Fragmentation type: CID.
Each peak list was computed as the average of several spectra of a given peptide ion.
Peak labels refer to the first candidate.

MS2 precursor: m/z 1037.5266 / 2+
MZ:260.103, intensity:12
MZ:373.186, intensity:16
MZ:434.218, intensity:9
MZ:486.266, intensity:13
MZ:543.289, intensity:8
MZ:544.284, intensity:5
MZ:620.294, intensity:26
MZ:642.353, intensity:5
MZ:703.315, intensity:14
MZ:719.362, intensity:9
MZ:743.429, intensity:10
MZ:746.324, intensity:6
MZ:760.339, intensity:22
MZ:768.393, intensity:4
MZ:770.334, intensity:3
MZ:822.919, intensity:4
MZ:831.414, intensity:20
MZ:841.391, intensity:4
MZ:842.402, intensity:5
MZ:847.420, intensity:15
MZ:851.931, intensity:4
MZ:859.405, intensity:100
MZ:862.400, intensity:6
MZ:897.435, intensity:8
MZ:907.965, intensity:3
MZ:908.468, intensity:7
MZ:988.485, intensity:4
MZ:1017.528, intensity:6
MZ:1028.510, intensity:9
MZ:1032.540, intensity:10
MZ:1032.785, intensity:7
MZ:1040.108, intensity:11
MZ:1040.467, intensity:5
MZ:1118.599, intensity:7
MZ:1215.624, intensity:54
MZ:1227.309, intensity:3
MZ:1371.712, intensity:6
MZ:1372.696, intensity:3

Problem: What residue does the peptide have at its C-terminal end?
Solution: Lysine (K).

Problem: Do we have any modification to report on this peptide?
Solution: Yes, carbamidomethylation on C2, carbamidomethylation on C6 and deamidation on N17.

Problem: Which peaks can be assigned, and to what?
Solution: 434.218 [y4+] | 620.294 [y5+ +W] | 719.362 [y6+ +V] | 847.420 [y8+ +GA] | 1017.528 [y10+ +GL] | 1215.624 [y12+ +PT] | 1371.712 [y14+ +GV] | 907.965 [y18++] | 260.103 [b2+ +VC[Carbamidomethyl]] | 373.186 [b3+ +L] | 486.266 [b4+ +L] | 543.289 [b5+ +G] | 703.315 [b6+ +C[Carbamidomethyl]] | 760.339 [b7+ +G] | 859.405 [b8+ +V] | 841.391 [b8-H2O+] | 831.414 [a8+] | 1028.510 [precursor-H2O++] | 544.284 [b5+ iso1] | 1372.696 [y14+ iso1]

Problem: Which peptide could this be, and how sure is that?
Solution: VC[Carbamidomethyl]LLGC[Carbamidomethyl]GVPTGLGAVWN[Deamidated]TAK (secure)

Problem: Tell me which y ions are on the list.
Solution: y4, y5, y6, y8, y10, y12, y14 and y18.

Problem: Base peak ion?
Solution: m/z 859.405 is assigned as b8+, that is, the first 8 residues (VCLLGCGV), charge 1+.

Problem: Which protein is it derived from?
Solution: Alcohol dehydrogenase class-3 (FDH, P93629), residues 174 to 193.

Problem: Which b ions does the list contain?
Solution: b2, b3, b4, b5, b6, b7 and b8.